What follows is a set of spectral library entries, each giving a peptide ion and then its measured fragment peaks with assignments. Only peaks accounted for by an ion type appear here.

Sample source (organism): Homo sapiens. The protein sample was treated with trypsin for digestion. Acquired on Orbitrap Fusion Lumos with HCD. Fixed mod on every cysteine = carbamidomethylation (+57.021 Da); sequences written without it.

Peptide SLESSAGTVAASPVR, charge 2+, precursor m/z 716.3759
173.128/100.0 = a2,
175.119/39.2 = y1,
201.123/59.8 = b2,
529.308/16.3 = y5,
600.349/28.9 = y6,
699.417/17.5 = y7,
857.489/92.2 = y9,
928.518/26.8 = y10,
1015.555/30.1 = y11,
1102.583/75.9 = y12,
1231.631/24.3 = y13
Confidence in the match: 0.99

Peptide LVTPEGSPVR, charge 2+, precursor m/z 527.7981
102.055/5.4 = Imm-E,
158.093/1.9 = y1-NH3,
171.113/6.5 = int. TP-CO,
173.129/1.0 = int. VT-CO,
175.119/9.6 = y1,
181.097/5.7 = int. TP-H2O,
183.113/5.4 = int. VT-H2O,
185.165/57.2 = a2,
199.108/12.3 = int. TP,
201.123/8.2 = int. VT,
209.092/5.1 = int. PE-H2O,
213.160/47.5 = b2,
227.103/7.5 = int. PE,
274.188/1.0 = y2,
284.125/1.5 = int. PEG,
296.198/1.2 = b3-H2O,
310.141/3.0 = int. TPE-H2O,
314.208/8.5 = b3,
328.152/1.9 = int. TPE,
354.215/5.5 = y3-NH3,
362.194/3.6 = y7-H2O++,
371.199/61.5 = y7++,
371.240/4.9 = y3,
412.718/5.5 = y8-H2O++,
421.723/14.1 = y8++,
458.273/4.0 = y4,
462.252/5.0 = y9-H2O++,
497.280/1.5 = y5-H2O,
515.294/46.8 = y5,
518.795/1.8 = precursor-H2O++,
519.286/9.8 = precursor-NH3++,
626.326/4.5 = y6-H2O,
644.337/35.9 = y6,
723.378/3.7 = y7-H2O,
724.366/4.8 = y7-NH3,
741.389/100.0 = y7,
824.425/1.9 = y8-H2O,
825.416/1.8 = y8-NH3,
842.436/42.9 = y8
Confidence in the match: 0.99

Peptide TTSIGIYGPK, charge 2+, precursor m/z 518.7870
129.102/25.9 = y1-H2O,
130.086/76.5 = y1-NH3,
136.075/30.5 = Imm-Y,
147.113/31.7 = y1,
175.107/59.1 = a2,
185.091/28.6 = b2-H2O,
203.102/36.4 = b2,
226.155/10.8 = y2-H2O,
244.165/38.5 = y2,
272.124/19.3 = b3-H2O,
301.187/50.1 = y3,
408.735/5.4 = y8-H2O++,
464.251/42.4 = y4,
634.356/95.2 = y6,
747.440/26.7 = y7,
834.473/100.0 = y8,
935.523/12.5 = y9
Confidence in the match: 0.99